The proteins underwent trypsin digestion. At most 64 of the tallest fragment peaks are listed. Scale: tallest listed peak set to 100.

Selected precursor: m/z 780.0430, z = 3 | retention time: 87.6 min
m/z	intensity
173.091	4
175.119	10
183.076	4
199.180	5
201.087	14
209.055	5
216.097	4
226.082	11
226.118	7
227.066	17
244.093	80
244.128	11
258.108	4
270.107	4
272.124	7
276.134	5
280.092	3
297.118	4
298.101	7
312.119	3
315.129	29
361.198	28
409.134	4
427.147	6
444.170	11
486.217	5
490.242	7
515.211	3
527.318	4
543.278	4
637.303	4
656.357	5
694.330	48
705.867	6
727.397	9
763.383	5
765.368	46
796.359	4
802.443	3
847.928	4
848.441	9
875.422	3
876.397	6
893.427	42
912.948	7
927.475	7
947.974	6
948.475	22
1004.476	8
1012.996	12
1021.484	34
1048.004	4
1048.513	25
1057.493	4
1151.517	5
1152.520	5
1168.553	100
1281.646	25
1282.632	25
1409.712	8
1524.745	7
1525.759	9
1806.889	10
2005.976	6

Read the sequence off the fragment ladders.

For the precursor at m/z 780.0430 in charge state 3+, the neutral mass is 2337.107 Da.

From a start of water plus a proton (19.018), the y ions read from the C-terminal end:
y1 175.119: +156.101 = R
y2 361.198: +186.079 = W
y3 490.242: +129.044 = E
y4 637.303: +147.061 = F
y5 694.330: +57.027 = G
y6 765.368: +71.038 = A
y7 893.427: +128.059 = Q
y8 1021.484: +128.057 = Q
y9 1168.553: +147.069 = F
y10 1281.646: +113.093 = L/I
From the final y ion to the full peptide (MH+): 1056.47 = an unassigned stretch

b ladder as read from the N-terminus, with a proton (1.007) as the base:
b2 244.093: +243.086 = a mass that would fit D + Q, or E + N, or G + W
b3 315.129: +71.036 = A
b4 444.170: +129.041 = E
b5 515.211: +71.041 = A
b? 1057.493: +542.282 = an unassigned stretch

From these steps alone: <243.086>AEA<542.282>LFQQAGFEWR. L is written for L/I.

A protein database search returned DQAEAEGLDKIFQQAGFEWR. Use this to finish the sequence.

243.086: DQ, 243.086 by calculation
542.282: EGLDK, 542.270 by calculation
The peptide's calculated mass is 2337.103 Da.

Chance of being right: 99%
Marked peaks:
173.091 → AE-CO internal
175.119 → y1
183.076 → AE-H2O internal
201.087 → AE internal
216.097 → a2
226.082 → b2-H2O
227.066 → b2-NH3
244.093 → b2
244.128 → DK internal
258.108 → AEG internal
272.124 → AEA internal
276.134 → FQ internal
297.118 → b3-H2O
298.101 → b3-NH3
315.129 → b3
361.198 → y2
427.147 → b4-NH3
444.170 → b4
490.242 → y3
515.211 → b5
637.303 → y4
694.330 → y5
765.368 → y6
796.359 → b8-H2O
847.928 → y14^2
875.422 → y7-H2O
876.397 → y7-NH3
893.427 → y7
947.974 → y16^2
1021.484 → y8
1048.004 → y18^2
1057.493 → b10
1151.517 → y9-NH3
1152.520 → y9-NH3 iso1
1168.553 → y9
1281.646 → y10
1409.712 → y11
1524.745 → y12
1525.759 → y12 iso1
1806.889 → y15-NH3
2005.976 → y17-H2O